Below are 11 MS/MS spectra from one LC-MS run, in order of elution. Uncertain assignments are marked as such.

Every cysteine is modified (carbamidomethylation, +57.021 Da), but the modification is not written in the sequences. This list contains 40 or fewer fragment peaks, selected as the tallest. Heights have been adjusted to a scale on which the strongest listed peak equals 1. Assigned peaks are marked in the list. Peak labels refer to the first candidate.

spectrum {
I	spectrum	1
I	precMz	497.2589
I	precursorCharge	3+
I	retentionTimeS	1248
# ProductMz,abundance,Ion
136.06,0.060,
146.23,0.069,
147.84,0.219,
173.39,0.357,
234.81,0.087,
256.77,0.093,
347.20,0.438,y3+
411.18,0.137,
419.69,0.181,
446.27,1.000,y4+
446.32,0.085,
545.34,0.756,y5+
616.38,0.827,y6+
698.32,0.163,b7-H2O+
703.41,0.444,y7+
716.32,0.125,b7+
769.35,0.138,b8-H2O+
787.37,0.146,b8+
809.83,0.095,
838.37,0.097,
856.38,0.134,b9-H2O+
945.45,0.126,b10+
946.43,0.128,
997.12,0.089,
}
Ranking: {"ETKGQGN(+0.98)ASAVVTAR": 0.50, "ETKGQ(+0.98)GNASAVVTAR": 0.35}
These differ only in where the modification sits.
Protein match: Carbon monoxide dehydrogenase subunit G (CoxG) (FEAC_06330, A0A0D8FX17)

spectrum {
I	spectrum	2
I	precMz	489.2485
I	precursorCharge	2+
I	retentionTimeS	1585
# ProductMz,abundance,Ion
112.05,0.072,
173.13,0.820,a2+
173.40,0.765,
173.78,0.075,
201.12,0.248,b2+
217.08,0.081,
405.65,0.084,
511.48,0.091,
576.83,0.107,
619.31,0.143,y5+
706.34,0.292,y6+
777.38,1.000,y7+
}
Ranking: {"SIASEVTN(+0.98)R": 0.80}

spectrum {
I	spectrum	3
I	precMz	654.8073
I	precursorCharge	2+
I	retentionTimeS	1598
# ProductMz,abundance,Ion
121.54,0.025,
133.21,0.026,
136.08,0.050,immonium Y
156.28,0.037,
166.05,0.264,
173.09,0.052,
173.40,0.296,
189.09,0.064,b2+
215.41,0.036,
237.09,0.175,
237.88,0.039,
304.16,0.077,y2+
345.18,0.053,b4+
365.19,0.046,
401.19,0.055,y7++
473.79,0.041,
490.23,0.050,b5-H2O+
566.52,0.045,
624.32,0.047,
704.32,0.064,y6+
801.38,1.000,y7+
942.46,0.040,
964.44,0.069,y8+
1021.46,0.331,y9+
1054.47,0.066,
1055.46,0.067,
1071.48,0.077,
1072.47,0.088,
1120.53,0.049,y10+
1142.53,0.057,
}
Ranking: {"TSVGYPGEVDER": 0.99}
Theoretical neutral mass: 1307.5994 Da; Precursor mass error: +0.5 ppm; Protein match: ATPase family associated with various cellular activities (AAA) (FEAC_03280, A0A0D8FXS8)

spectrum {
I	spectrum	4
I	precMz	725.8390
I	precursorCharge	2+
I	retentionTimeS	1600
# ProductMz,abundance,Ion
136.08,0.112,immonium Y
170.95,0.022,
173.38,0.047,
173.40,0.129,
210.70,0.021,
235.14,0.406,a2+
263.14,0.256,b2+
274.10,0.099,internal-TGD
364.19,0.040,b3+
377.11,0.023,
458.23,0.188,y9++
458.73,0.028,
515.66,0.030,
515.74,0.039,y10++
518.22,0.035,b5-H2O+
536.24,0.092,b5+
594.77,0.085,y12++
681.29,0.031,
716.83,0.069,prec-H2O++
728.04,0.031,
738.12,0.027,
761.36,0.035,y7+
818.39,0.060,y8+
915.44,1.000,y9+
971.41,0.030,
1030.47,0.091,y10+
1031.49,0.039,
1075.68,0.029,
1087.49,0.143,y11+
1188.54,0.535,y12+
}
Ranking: {"YVTGDPGGIDEEAK": 0.90}
Theoretical neutral mass: 1449.6624 Da; Precursor mass error: +0.8 ppm; Protein match: Glutathione-independent formaldehyde dehydrogenase (fdhA, A0A0D8FW21)

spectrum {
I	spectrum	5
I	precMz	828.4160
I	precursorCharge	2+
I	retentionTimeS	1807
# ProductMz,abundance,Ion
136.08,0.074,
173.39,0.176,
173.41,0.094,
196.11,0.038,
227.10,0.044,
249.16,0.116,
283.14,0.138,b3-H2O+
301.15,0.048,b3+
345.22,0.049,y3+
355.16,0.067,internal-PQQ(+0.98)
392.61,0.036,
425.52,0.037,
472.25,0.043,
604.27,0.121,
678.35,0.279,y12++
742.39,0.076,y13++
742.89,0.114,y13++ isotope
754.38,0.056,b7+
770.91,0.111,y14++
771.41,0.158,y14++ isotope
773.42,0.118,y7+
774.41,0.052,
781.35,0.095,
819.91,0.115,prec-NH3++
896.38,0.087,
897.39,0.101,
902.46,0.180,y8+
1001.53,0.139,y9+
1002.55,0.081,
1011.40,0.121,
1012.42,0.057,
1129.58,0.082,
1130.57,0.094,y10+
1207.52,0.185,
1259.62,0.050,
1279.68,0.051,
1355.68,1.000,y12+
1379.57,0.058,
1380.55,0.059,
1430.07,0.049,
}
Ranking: {"DGKPQQ(+0.98)VEGEELLGR": 0.75, "DGKPQ(+0.98)QVEGEELLGR": 0.25}
These differ only in where the modification sits.
Protein match: Peptide deformylase (def, A0A0D8FST1)

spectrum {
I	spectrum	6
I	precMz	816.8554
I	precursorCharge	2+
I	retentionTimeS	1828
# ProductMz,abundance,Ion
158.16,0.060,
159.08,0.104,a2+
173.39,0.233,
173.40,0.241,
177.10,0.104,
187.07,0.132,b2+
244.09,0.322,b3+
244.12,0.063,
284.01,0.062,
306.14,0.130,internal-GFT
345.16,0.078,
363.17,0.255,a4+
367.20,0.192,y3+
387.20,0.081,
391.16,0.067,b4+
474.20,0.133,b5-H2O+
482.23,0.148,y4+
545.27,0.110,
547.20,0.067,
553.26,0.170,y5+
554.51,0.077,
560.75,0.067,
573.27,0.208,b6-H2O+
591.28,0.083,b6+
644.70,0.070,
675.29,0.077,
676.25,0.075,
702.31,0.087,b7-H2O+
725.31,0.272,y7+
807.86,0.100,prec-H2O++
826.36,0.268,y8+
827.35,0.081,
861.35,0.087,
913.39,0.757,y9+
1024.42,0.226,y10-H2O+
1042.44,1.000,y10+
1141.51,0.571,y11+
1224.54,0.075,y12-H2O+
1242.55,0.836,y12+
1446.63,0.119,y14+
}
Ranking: {"GEGFTVESTGDADKGY": 0.99}
Theoretical neutral mass: 1631.6951 Da; Precursor mass error: +0.7 ppm; Protein match: Uncharacterized protein (FEAC_18280, A0A0D8FTL5)

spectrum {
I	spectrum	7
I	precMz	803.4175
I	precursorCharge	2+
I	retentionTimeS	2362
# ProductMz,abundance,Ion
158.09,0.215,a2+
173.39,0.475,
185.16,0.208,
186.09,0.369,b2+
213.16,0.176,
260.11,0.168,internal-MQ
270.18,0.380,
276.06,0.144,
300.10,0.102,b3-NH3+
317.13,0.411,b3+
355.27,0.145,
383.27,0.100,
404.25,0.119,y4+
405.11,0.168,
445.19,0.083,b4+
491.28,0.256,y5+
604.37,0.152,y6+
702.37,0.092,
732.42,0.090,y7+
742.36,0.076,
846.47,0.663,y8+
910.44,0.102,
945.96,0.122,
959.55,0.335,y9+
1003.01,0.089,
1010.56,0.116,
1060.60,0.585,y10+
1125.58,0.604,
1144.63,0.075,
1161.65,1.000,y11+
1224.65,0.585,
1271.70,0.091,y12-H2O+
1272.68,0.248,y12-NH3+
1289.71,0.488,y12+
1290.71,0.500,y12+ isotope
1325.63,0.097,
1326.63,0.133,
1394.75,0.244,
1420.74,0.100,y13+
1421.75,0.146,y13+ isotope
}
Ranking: {"NAMQTTINQLSSGLK": 0.99}
Theoretical neutral mass: 1604.8192 Da; Precursor mass error: +0.8 ppm; Protein match: Flagellin (hag, A0A0D8FYD3)

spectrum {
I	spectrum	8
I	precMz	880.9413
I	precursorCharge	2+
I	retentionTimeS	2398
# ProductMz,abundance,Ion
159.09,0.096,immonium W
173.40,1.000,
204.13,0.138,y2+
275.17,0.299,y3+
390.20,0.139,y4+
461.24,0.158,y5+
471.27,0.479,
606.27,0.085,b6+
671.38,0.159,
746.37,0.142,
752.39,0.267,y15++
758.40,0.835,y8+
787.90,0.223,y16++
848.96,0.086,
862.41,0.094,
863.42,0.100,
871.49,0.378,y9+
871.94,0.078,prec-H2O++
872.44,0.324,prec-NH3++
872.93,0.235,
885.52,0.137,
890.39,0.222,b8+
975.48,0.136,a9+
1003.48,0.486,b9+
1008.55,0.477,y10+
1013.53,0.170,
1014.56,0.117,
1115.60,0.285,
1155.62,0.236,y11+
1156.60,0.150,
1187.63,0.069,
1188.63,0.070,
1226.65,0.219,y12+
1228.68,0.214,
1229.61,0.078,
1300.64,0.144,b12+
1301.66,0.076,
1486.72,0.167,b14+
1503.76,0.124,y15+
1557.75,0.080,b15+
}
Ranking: {"WAGGYAFHLPTVADAGK": 0.99}
Theoretical neutral mass: 1759.8682 Da; Precursor mass error: -0.1 ppm; Protein match: Uncharacterized protein (FEAC_09450, A0A0D8FVC6)

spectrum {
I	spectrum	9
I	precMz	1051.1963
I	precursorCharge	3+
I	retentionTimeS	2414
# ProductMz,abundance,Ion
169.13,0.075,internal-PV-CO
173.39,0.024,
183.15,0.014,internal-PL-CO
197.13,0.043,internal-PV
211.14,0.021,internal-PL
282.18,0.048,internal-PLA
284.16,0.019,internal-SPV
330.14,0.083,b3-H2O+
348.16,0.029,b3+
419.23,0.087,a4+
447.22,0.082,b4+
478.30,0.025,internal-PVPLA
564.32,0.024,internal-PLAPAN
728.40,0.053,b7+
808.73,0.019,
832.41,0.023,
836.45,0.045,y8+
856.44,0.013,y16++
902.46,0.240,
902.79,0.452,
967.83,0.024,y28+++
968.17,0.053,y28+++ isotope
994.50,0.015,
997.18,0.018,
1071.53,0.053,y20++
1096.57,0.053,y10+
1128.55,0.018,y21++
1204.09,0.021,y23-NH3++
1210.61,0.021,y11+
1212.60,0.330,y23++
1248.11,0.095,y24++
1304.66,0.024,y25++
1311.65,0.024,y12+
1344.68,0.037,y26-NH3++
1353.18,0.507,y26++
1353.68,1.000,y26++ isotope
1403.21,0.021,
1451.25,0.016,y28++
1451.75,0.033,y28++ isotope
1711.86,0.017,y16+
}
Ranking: {"YSPVPLAPANPFADANSKTNPYPYSVTAAK": 0.90}
Theoretical neutral mass: 3150.5662 Da; Precursor mass error: +0.3 ppm; Protein match: Periplasmic oligopeptide-binding protein (oppA, A0A0D8FXN5)

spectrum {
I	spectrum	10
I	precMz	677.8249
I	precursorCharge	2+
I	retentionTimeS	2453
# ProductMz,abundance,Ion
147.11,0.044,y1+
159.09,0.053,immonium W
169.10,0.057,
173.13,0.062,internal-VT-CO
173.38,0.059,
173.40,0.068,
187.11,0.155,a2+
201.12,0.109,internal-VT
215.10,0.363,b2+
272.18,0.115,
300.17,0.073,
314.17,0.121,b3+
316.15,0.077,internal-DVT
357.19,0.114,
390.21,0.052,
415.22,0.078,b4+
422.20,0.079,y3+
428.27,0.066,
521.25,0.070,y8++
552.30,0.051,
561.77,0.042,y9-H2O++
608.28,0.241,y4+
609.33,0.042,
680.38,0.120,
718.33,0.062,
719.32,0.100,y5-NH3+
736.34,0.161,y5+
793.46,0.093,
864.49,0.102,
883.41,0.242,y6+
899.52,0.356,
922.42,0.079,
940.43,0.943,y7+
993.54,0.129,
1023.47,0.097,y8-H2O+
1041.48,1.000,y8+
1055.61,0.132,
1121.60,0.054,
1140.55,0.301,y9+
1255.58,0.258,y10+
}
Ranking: {"VDVTGFQWGW(+31.99)K": 0.45, "VDVTGFQW(+31.99)GWK": 0.45}
These differ only in where the modification sits.
Protein match: Cytochrome c oxidase subunit 2 (ctaC1, A0A0D8FYN9)

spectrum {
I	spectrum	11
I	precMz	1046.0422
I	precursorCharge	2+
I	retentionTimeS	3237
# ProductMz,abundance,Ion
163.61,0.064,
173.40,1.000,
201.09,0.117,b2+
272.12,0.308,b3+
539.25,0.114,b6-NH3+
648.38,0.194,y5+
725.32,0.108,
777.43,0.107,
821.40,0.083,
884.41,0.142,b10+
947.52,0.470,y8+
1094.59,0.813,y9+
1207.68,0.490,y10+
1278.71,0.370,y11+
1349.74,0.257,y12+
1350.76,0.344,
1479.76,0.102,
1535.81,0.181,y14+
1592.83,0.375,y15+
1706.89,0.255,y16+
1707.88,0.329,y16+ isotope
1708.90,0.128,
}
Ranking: {"EAALNGGEAAIFGLEGW(+31.99)LLK": 0.85}
Theoretical neutral mass: 2090.0684 Da; Precursor mass error: +0.7 ppm; Protein match: Aspartyl/asparaginyl beta-hydroxylase (FEAC_21390, A0A0D8FS92)

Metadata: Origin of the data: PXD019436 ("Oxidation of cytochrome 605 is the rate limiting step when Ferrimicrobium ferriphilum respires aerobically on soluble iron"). Taxon: Ferrimicrobium acidiphilum DSM 19497. Sample conditions: run type: fraction series; strain: DSM 19497; material: cells; fraction: basic reverse phase fraction 02. Protein cleavage by trypsin. Peptides were fragmented with HCD and the spectra were recorded on Orbitrap Fusion.